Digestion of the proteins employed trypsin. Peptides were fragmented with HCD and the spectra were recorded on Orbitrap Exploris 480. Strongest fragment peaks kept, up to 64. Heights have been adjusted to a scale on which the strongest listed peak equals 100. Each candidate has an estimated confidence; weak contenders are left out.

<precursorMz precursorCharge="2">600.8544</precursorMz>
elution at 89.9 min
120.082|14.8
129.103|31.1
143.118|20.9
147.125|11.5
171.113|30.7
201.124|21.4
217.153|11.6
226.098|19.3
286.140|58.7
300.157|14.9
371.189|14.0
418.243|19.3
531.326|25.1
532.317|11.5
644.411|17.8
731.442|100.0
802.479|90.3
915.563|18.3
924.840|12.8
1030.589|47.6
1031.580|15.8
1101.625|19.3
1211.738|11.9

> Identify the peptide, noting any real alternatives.
VADLASLLATAR (confidence 0.99)

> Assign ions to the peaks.
731.442: y7 | 802.479: y8 | 286.140: b3 | 1030.589: y10 | 171.113: b2 | 531.326: y5 | 201.124: int. SL | 143.118: a2 | 1101.625: y11 | 418.243: y4 | 915.563: y9 | 644.411: y6 | 300.157: int. ADL